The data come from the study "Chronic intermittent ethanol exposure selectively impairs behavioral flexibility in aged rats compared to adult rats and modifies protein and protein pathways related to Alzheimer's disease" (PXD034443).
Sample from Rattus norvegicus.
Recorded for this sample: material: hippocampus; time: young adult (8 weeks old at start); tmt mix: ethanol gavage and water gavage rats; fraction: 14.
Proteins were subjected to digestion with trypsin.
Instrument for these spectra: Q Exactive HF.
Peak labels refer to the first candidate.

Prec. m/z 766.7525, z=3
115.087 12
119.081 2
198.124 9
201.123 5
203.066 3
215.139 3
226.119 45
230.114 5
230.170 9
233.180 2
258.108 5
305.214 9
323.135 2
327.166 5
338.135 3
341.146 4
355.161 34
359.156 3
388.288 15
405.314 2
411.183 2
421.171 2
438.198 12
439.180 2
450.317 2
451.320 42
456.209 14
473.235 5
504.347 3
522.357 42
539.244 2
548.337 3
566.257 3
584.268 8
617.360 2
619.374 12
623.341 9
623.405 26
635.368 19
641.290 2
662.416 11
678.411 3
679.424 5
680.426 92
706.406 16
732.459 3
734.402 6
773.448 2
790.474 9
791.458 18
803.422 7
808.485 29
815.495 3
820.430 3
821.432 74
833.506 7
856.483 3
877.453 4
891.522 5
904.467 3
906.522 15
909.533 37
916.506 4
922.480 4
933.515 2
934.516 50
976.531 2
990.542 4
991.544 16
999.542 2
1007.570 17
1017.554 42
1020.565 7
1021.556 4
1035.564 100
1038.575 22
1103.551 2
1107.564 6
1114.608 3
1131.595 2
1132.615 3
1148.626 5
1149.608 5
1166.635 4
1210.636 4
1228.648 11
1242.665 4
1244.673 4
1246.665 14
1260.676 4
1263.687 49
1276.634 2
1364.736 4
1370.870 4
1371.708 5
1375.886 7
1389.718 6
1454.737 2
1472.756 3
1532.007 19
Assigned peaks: 198.124 -> int. PQ-CO, 203.066 -> b2, 215.139 -> int. LT, 226.119 -> int. PQ, 230.114 -> int. TQ, 258.108 -> int. QE, 305.214 -> whole tag, 327.166 -> int. TPQ, 341.146 -> int. QET-H2O, 355.161 -> int. PQE, 359.156 -> int. QET, 451.320 -> y1, 456.209 -> int. TPQE, 504.347 -> y2-H2O, 522.357 -> y2, 548.337 -> int. DK[TMTpro], 584.268 -> int. PQETQ, 617.360 -> b3-H2O, 619.374 -> int. DK[TMTpro]A, 623.341 -> y9-H2O(2+), 623.405 -> y3, 635.368 -> b3, 641.290 -> int. PQETQG, 662.416 -> y4-H2O, 678.411 -> a4, 680.426 -> y4, 706.406 -> b4, 732.459 -> int. K[TMTpro]ADL, 734.402 -> int. DK[TMTpro]AD, 790.474 -> y5-H2O, 791.458 -> y5-NH3, 803.422 -> b5-H2O, 808.485 -> y5, 821.432 -> b5, 891.522 -> y6-H2O, 906.522 -> a6, 909.533 -> y6, 916.506 -> b6-H2O, 934.516 -> b6, 1007.570 -> a7, 1017.554 -> b7-H2O, 1020.565 -> y7-H2O, 1021.556 -> y7-NH3, 1035.564 -> b7, 1038.575 -> y7, 1114.608 -> b8-H2O, 1132.615 -> b8, 1148.626 -> y8-H2O, 1149.608 -> y8-NH3, 1166.635 -> y8, 1242.665 -> b9-H2O, 1246.665 -> y9-NH3, 1260.676 -> b9, 1263.687 -> y9, 1364.736 -> y10, 1371.708 -> b10-H2O, 1389.718 -> b10, 1472.756 -> b11-H2O
Putative peptide: SDK[TMTpro]ADLTPQETQGTAK[TMTpro], probability 99%
Modified residues: a TMTpro tag on K3 and a TMTpro tag on K16 | Formula: C85[13C]14H166N22[15N]4O35 | Calculated monoisotopic mass: 2297.2360 Da | Intensity explained: 83% | Cleavages seen: 14 of 15 | Residues whose order the peaks leave open: S1-D2